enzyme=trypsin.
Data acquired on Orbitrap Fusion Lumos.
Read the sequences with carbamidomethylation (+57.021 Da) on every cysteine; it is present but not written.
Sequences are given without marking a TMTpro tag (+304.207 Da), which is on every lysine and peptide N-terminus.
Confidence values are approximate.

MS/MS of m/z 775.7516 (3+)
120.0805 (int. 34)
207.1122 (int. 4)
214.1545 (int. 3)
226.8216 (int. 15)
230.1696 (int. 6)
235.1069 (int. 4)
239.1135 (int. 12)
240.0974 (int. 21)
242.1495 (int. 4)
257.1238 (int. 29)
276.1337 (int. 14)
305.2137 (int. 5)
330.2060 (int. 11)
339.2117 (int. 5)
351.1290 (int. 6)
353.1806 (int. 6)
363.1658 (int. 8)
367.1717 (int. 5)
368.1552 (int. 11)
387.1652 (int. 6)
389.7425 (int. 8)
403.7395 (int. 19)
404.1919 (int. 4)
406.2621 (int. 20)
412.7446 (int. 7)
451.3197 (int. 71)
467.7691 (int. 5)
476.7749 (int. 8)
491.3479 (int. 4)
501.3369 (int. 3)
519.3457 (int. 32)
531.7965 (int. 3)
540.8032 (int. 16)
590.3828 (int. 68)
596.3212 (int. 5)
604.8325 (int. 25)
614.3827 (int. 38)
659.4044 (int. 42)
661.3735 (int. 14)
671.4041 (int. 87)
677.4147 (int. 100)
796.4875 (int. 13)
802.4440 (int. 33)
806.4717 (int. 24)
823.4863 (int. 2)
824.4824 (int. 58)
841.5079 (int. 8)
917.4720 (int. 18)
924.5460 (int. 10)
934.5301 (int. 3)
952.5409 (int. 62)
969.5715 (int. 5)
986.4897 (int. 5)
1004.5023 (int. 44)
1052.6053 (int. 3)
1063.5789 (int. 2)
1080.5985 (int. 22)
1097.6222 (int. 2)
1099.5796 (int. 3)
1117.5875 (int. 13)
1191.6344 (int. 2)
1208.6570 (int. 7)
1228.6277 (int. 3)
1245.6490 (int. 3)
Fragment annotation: b4 = 677.4147, y3 = 671.4041, y1 = 451.3197, b3 = 590.3828, b6 = 952.5409, b5 = 824.4824, y6 = 1004.5023, b4-H2O = 659.4044, y2 = 614.3827, F immonium = 120.0805, y4 = 802.4440, b2 = 519.3457, internal QQ = 257.1238, b5-H2O = 806.4717, b7 = 1080.5985, b1 = 406.2621, y5 = 917.4720, internal FQ = 276.1337, a5 = 796.4875, y7 = 1117.5875, a6 = 924.5460, internal SFQ = 363.1658, b8 = 1208.6570, whole tag = 305.2137, y6-H2O = 986.4897, internal SF = 235.1069, internal FQQ = 404.1919, a2 = 491.3479, internal SF-CO = 207.1122, internal QL = 242.1495, b2-H2O = 501.3369, a7 = 1052.6053, y8-NH3 = 1228.6277, y8 = 1245.6490, y7-H2O = 1099.5796, internal QL-CO = 214.1545, b6-H2O = 934.5301, b8-NH3 = 1191.6344, b7-NH3 = 1063.5789
Assignment: TIASFQQQLSDMGYK
Reliability: very high, 99%
Mods: only the fixed ones
Elemental formula: C91[13C]14H167N21[15N]4O31S
Matched intensity: 80%